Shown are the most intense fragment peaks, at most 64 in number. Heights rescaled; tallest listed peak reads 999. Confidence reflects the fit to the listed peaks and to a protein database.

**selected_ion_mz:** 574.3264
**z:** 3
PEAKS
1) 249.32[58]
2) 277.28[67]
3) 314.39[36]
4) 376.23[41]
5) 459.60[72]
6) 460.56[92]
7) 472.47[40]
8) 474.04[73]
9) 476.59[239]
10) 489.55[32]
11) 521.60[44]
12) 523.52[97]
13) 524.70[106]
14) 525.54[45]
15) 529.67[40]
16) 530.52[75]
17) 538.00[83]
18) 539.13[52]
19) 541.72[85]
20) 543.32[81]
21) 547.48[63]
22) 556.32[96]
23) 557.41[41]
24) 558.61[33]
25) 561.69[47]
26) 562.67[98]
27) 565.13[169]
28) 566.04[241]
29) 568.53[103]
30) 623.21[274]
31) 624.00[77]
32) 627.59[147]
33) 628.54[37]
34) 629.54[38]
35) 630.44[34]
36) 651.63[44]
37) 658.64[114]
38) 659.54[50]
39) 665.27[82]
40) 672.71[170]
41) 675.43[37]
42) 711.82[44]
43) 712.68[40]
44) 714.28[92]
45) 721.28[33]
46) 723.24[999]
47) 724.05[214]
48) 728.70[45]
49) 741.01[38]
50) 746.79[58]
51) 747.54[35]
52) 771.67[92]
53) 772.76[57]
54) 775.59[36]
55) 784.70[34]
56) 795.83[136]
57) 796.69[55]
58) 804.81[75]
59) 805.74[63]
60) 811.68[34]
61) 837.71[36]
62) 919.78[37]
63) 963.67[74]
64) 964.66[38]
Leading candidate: IYTVFDNQLPAALKK [0.99]
PTMs: none
Molecular formula: C81H129N19O22
Precursor mass error: +0.8 ppm
Explained intensity: 36%
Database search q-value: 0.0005
Protein: Uncharacterized protein DL1A-1 (DL1A-1, D8SVZ5)
Peaks accounted for: 530.52 y5+, 627.59 y6+ +P, 672.71 y12++, 723.24 y13++ +T, 804.81 y14++ +Y, 277.28 b2+ +IY, 658.64 b12-H2O++, 249.32 a2+, 623.21 y11++ or b11-H2O++, 568.53 prec-H2O+++, 628.54 y6+ isotope

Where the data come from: Sample species: Selaginella moellendorffii. Sample conditions: run type: fraction series; material: green tissue; extract: native protein extract, size exclusion chromatography; fraction: SEC fraction 06. Proteolysis: trypsin. Instrument: Orbitrap Fusion Lumos. The fragment scans are low resolution (about ±0.5 m/z).